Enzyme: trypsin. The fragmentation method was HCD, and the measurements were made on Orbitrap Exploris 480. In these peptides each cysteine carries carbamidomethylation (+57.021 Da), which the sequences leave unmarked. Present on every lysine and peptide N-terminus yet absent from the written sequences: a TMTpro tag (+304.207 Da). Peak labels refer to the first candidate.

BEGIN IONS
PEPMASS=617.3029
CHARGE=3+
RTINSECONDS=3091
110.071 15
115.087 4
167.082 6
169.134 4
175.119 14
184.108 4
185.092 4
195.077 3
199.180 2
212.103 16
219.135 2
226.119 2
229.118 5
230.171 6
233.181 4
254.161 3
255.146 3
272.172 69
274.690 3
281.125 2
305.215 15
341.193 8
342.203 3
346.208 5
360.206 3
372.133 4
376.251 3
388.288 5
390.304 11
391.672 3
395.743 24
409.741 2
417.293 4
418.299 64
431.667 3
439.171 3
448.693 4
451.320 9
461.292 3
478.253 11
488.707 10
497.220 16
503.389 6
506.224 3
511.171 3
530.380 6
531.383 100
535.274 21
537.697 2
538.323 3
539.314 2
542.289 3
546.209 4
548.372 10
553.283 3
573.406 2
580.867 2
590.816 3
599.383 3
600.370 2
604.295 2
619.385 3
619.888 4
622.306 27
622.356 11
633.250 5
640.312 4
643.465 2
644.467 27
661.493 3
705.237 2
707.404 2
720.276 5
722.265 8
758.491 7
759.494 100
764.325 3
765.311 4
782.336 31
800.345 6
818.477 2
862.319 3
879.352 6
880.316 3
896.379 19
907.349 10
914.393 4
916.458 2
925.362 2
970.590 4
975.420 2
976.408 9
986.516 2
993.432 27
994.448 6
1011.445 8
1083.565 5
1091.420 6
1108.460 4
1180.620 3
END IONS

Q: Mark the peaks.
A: [(110.07, "immonium H"), (175.12, "y1"), (184.11, "internal PN-CO"), (212.10, "internal PN"), (229.12, "internal ID"), (254.16, "y2-H2O"), (255.15, "y2-NH3"), (272.17, "y2"), (305.22, "intact tag"), (341.19, "y3-H3PO4"), (342.20, "internal LID"), (372.13, "internal PNC"), (390.30, "a1"), (391.67, "y7-H3PO4 2+"), (418.30, "b1"), (439.17, "y3"), (448.69, "y8-H3PO4 2+"), (478.25, "y4-H3PO4"), (497.22, "y9-H3PO4 2+"), (503.39, "a2"), (531.38, "b2"), (535.27, "y5-H3PO4"), (537.70, "y9-NH3 2+"), (546.21, "y9 2+"), (622.31, "y6-H3PO4"), (633.25, "y5"), (644.47, "b3"), (720.28, "y6"), (759.49, "b4"), (782.34, "y7-H3PO4"), (880.32, "y7"), (896.38, "y8-H3PO4"), (970.59, "b6"), (993.43, "y9-H3PO4"), (1091.42, "y9"), (1108.46, "y10-H3PO4")]

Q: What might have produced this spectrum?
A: LLIDPNCSGHS[+79.9663]PR (prob. 99%)